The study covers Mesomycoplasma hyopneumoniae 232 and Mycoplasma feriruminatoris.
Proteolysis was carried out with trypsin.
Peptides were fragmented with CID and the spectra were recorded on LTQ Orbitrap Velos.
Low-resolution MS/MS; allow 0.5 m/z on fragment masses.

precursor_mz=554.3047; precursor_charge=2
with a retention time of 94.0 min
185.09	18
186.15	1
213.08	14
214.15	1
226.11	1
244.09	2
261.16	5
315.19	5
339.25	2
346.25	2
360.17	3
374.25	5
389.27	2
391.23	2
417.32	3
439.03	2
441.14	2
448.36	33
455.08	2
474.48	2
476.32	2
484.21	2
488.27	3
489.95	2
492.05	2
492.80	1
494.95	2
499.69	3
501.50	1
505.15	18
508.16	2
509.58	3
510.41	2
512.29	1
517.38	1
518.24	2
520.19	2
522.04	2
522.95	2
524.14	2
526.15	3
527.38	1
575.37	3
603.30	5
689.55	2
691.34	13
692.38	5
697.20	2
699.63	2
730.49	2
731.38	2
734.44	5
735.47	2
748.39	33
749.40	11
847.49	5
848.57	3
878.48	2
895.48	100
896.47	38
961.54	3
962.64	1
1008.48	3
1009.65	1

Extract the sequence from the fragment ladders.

A precursor at m/z 554.3047 with charge 2+ means a neutral mass of 1106.595 Da.

Take water plus a proton (19.018) as the start and read the y series from the C-terminus:
y2 261.16: +242.14 = a mass that would fit E + L/I, or K/Q + N
y3 374.25: +113.09 = L/I
y5 691.34: +317.09 = a mass that would fit M + W
y6 748.39: +57.05 = G
y7 895.48: +147.09 = F
y8 1008.48: +113.00 = L/I
Last y -> MH+ (whole peptide): 99.12 = V

Reading the b ions from the N-terminus, with a proton (1.007) as the start:
b2 213.08: +212.07 = a mass that would fit D + P, or L/I + V
b3 360.17: +147.09 = F
b4 417.32: +57.15 = G
b5 603.30: +185.98 = W
b6 734.44: +131.14 = M
b7 847.49: +113.05 = L/I
b8 961.54: +114.05 = N
What remains between the final b ion and the whole peptide (MH+, less water)? 128.05 = K/Q

Record: peptide VLFGWMINK, matched; mass 1106.595 Da, calculated. Note that the steps do not separate L from I or K from Q.

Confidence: confident, 99%
Marked peaks: a2+ at 185.09 | b2+ at 213.08 | y2+ at 261.16 | y5++ at 346.25 | b3+ at 360.17 | y3+ at 374.25 | a4+ at 389.27 | b4+ at 417.32 | y7++ at 448.36 | y4-NH3+ at 488.27 | y4+ or y8++ at 505.15 | a5+ at 575.37 | b5+ at 603.30 | y5+ at 691.34 | y5+ iso1 at 692.38 | y6-NH3+ at 731.38 | b6+ at 734.44 | b6+ iso1 at 735.47 | y6+ at 748.39 | y6+ iso1 at 749.40 | b7+ at 847.49 | b7+ iso1 at 848.57 | y7+ at 895.48 | y7+ iso1 at 896.47 | b8+ at 961.54 | b8+ iso1 at 962.64 | y8+ at 1008.48 | y8+ iso1 at 1009.65